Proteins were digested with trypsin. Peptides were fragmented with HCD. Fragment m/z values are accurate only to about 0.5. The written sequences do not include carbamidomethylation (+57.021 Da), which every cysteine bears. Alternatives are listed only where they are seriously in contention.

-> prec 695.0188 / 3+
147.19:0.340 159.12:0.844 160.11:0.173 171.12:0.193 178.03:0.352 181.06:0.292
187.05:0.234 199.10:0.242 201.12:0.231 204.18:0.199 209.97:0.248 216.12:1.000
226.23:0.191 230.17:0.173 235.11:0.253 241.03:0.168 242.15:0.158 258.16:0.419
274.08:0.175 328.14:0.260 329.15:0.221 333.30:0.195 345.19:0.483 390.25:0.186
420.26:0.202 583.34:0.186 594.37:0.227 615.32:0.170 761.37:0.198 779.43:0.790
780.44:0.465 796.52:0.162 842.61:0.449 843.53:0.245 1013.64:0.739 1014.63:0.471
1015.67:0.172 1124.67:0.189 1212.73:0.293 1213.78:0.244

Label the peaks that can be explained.
mz,ion
147.19,y1
333.30,y2
420.26,y3
583.34,y4
779.43,y6
390.25,y6++
1013.64,y8
1212.73,y10
216.12,b2
345.19,b3
761.37,y6-H2O
199.10,b2-NH3
328.14,b3-NH3
159.12,W immonium
780.44,y6 iso1
1014.63,y8 iso1
1213.78,y10 iso1

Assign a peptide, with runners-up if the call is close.
SQEVGIAWAQPHPVYSWK
Est. probability: 99%